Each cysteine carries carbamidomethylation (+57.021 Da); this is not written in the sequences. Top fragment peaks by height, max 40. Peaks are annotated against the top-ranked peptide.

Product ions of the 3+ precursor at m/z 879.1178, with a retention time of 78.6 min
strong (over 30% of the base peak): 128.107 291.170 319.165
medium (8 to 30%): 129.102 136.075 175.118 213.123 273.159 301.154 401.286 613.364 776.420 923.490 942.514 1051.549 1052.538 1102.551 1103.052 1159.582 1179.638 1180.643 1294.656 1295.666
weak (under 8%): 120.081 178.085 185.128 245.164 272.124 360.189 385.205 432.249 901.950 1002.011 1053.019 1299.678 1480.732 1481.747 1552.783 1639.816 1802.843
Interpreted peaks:
120.081  imm F
128.107  a1
136.075  imm Y
175.118  y1
291.170  a2
301.154  b2-H2O
319.165  b2
401.286  y3
432.249  b3
613.364  y5
776.420  y6
923.490  y7
1051.549  y8
1102.551  y18++
1103.052  y18++ iso1
1179.638  y9
1180.643  y9 iso1
1294.656  y10
1295.666  y10 iso1
1480.732  y11
1481.747  y11 iso1
Likeliest peptide: (+42.01)-LYITTSLYSAWDKQFYPDLIR [fairly confident, 85%]; alternatively something else [doubtful, 15%]
Modified residues: acetylation on the N-terminus
Formula: C126H183N27O35
Calculated monoisotopic mass: 2634.3370 Da
Intensity explained: 77%
Cleavages seen: 11 of 20
Observed mass: 2634.332 Da
Stretches of unproven order: L1-Y2, T4-A10, P17-D18

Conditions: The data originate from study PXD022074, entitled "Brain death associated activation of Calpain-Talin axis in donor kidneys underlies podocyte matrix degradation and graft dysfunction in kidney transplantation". Source organism: Homo sapiens. Enzymatic digestion was performed using trypsin. The mass spectrometer was Q Exactive HF.